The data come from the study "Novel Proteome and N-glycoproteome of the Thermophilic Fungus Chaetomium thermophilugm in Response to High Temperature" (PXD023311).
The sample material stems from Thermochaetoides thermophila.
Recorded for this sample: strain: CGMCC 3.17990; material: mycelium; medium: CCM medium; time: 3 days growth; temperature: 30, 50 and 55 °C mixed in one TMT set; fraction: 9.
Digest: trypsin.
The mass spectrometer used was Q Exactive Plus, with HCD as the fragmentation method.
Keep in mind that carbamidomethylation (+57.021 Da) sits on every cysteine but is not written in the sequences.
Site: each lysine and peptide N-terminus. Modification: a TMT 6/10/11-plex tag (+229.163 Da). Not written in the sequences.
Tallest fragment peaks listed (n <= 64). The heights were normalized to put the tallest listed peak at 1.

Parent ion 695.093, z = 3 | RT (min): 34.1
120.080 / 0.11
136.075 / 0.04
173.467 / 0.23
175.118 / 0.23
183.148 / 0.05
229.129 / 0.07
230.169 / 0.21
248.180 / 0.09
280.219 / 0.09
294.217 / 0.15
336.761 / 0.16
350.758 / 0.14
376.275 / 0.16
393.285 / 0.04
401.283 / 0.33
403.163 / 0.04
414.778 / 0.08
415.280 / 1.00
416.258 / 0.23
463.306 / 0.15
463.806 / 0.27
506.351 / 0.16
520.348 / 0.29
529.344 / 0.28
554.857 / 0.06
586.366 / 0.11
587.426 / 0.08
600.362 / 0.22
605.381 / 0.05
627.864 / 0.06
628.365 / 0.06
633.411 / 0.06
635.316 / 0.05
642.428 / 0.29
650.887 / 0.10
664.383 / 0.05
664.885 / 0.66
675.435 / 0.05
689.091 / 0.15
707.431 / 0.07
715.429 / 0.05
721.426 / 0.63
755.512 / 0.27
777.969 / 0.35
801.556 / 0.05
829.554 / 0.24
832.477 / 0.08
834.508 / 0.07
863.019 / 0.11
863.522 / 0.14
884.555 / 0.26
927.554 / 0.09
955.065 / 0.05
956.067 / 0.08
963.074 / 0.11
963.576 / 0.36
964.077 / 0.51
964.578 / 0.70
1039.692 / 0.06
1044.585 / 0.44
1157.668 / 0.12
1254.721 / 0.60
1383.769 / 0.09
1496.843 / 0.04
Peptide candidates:
- KIEPLCELLLGIAR 99%
Formula: C89[13C]8H169N21[15N]2O24S
Monoisotopic mass: 2082.2641 Da
Matched intensity: 65%
Backbone bonds with an ion: 12 of 13
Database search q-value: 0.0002
Taxon: Chaetomium thermophilum
Precursor neutral mass: 2082.257 Da
Fragment assignments: y1 (175.118) | y4 (416.258) | y5 (529.344) | y6 (642.428) | y7 (755.512) | y8 (884.555) | y9 (1044.585) | y10 (1157.668) | y11 (1254.721) | y11^2 (627.864) | y12 (1383.769) | y13 (1496.843) | b1 (587.426) | b1^2 (294.217) | b2^2 (350.758) | b3 (829.554) | b3^2 (415.280) | b4^2 (463.806) | b5 (1039.692) | b5^2 (520.348) | b6^2 (600.362) | b7^2 (664.885) | b8^2 (721.426) | b9^2 (777.969) | b10^2 (834.508) | b11^2 (863.019) | y2-NH3 (229.129) | a3 (801.556) | p-H2O^3 (689.091) | internal-LCE (403.163) | cleaved tag (230.169) | y11^2 isotope (628.365) | b11^2 isotope (863.522)